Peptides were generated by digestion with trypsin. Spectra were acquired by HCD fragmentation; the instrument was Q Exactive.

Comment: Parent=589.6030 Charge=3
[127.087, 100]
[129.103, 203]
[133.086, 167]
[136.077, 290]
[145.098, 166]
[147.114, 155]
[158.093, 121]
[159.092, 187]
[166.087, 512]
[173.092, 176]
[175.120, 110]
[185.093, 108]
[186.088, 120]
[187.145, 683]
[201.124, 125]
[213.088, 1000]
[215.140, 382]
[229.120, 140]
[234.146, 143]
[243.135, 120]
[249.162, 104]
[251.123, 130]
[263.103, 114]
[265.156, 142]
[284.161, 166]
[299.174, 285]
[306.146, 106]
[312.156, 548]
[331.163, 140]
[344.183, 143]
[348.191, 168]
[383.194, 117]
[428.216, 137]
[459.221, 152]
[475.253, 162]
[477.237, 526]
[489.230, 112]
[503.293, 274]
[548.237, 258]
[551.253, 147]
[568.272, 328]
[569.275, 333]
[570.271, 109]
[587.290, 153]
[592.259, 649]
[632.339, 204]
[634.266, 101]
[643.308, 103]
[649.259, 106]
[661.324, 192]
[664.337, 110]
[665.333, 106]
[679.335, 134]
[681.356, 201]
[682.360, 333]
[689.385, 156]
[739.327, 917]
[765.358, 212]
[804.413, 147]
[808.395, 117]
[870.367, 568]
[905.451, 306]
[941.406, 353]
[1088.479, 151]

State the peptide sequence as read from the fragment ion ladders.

The precursor, m/z 589.6030 with charge state 3+, has neutral mass 1765.787 Da.

y series read C-terminus first; origin at water plus a proton (19.018):
y1 147.114: +128.096 = K
y2 234.146: +87.032 = S
y3 348.191: +114.045 = N
y4 477.237: +129.046 = E
y5 592.259: +115.022 = D
y6 739.327: +147.068 = F
y7 870.367: +131.040 = M
y8 941.406: +71.039 = A
y9 1088.479: +147.073 = F
Interval from the last y ion to the full peptide (MH+): 678.32 = a gap that this step does not resolve

b-ion ladder, read starting at the N-terminus, from a single proton (1.007):
b2 173.092: +172.085 = maybe A + T; order not shown
b? 679.335: +506.243 = a gap that this step does not resolve

What the steps support is (172.085 Da)(506.243 Da)FAMFDENSK; they leave the rest open.

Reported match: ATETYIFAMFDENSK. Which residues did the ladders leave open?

172.085 Da is AT, whose residues add up to 172.085.
506.243 Da is ETYI, whose residues add up to 506.238.
Its calculated mass is 1765.787 Da, and the precursor gives 1765.787.

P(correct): 99%
Peaks accounted for: 739.327 y6; 592.259 y5; 870.367 y7; 477.237 y4; 166.087 y3-NH3^2+; 941.406 y8; 136.077 immonium Y; 548.237 b5-H2O; 129.103 y1-H2O; 661.324 b6-H2O; 173.092 b2; 348.191 y3; 145.098 a2; 147.114 y1; 459.221 y4-H2O; 1088.479 y9; 234.146 y2; 331.163 y3-NH3; 679.335 b6; 808.395 b7-H2O; 489.230 y12^3+